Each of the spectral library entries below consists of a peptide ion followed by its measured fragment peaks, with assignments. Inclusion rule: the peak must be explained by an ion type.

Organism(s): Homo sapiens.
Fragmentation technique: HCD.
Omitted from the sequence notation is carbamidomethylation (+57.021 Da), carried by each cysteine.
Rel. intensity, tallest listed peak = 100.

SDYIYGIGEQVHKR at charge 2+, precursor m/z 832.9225
136.075 ... 100 Imm-Y
175.119 ... 18 y1
203.066 ... 13 b2
221.091 ... 3 int. YG
249.159 ... 17 int. YI-CO
266.161 ... 8 int. HK
277.154 ... 6 int. YI
303.213 ... 9 y2
334.175 ... 5 int. IYG
338.133 ... 4 a3
348.116 ... 3 b3-H2O
366.129 ... 94 b3
423.246 ... 5 y3-NH3
427.235 ... 5 y7²⁺
440.271 ... 12 y3
451.217 ... 7 a4
479.212 ... 12 b4
512.286 ... 9 y9²⁺
539.341 ... 7 y4
593.818 ... 10 y10²⁺
650.366 ... 3 y11²⁺
667.398 ... 12 y5
699.297 ... 4 b6
796.442 ... 7 y6
836.437 ... 6 y7-NH3
853.462 ... 62 y7
966.546 ... 12 y8
1006.542 ... 7 y9-NH3
1023.568 ... 76 y9
1169.604 ... 9 y10-NH3
1186.630 ... 83 y10
1299.715 ... 8 y11
Reliability: almost certain